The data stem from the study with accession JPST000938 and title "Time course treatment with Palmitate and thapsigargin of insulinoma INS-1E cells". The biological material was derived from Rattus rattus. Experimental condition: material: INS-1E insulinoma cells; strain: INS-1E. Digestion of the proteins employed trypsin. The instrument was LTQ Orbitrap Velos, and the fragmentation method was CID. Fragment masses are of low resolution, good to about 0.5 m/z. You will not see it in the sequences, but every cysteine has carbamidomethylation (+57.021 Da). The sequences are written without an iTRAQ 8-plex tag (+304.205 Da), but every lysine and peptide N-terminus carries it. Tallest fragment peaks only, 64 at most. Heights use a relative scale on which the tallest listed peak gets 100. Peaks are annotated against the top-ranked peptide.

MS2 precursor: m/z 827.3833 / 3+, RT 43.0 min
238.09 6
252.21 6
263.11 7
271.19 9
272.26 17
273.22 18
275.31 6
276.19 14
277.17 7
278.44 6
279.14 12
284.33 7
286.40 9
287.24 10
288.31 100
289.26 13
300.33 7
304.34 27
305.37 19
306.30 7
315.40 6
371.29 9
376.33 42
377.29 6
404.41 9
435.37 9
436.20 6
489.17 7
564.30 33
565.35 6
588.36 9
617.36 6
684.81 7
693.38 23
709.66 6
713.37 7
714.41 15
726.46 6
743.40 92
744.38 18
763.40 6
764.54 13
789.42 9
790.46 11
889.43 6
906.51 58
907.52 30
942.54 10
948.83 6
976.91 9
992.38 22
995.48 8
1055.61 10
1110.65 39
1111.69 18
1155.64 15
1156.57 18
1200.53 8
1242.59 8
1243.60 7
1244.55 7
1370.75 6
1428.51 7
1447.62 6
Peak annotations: 288.31 y2 +IR; 435.37 y3 +M[Oxidation]; 564.30 y4 +E; 693.38 y5 +E; 404.41 y6++ +N; 906.51 y7 +V; 1110.65 y9 +GF; 376.33 b1 +A; 588.36 b3 +PD; 992.38 b6 +AW[Dioxidation]D; 1155.64 b7 +Y; 1242.59 b8 +S; 1370.75 b9 +Q; 714.41 b10++ +G; 271.19 y2-NH3; 789.42 y6-H2O; 790.46 y6-NH3; 889.43 y7-NH3; 995.48 y16-H2O++; 377.29 b1 M+1; 565.35 y4 M+1; 907.52 y7 M+1; 1111.69 y9 M+1; 1243.60 b8 M+1
First choice: APDAW[Dioxidation]DYSQGFVNEEM[Oxidation]IR, probability 85% or another sequence or form, probability 15%
Modified residues: dioxidation on W5 and oxidation on M16; Theoretical neutral mass: 2479.1269 Da; Matched intensity: 51%; Backbone bonds with an ion: 13 of 17; Protein match: NADH-cytochrome b5 reductase 3 (Cyb5r3, P20070); Position in protein: 242-259; Neutral mass: 2479.128 Da